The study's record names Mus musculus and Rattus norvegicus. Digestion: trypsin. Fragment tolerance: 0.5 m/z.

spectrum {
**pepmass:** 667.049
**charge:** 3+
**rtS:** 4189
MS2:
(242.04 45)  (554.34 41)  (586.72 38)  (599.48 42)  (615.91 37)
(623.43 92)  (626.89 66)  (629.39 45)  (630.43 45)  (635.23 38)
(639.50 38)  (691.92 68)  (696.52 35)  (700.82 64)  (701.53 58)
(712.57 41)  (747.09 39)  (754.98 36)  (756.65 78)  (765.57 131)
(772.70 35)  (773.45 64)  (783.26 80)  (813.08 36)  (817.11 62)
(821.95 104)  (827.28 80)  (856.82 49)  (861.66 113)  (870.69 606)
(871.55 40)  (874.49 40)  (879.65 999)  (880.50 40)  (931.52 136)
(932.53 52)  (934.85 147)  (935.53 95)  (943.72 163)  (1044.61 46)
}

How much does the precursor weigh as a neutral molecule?
1998.125 Da, which is the difference m/z − 1.00728 multiplied by 3.

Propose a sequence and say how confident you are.
IQS(fo)LELDKLGTSELLLAK
Conf.: probable, 90%

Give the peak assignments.
y7 773.45; y8 874.49; y9 931.52; y10 1044.61; y13(2+) 700.82; y14(2+) 765.57; y15(2+) 821.95; y16(2+) 879.65; y17(2+) 943.72; b2 242.04; b7 827.28; y13-18(2+) 691.92; y15-18(2+) 813.08; y16-18(2+) 870.69; y17-18(3+) 623.43; b10-18(2+) 554.34; y17-18(2+) or y17-17(2+) 934.85; y9 isotope 932.53

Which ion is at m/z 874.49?
The peak at m/z 874.49 is assigned to y8, which represents the last 8 residues (TSELLLAK), charge 1+.

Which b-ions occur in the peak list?
b2 and b7.

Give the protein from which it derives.
Arf-GAP with SH3 domain, ANK repeat and PH domain-containing protein 1 (Asap1, Q9QWY8, Mus musculus), residues 506 to 523; number of other genes with the same peptide: 2.

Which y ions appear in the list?
y7, y8, y9, y10, y13, y14, y15, y16 and y17.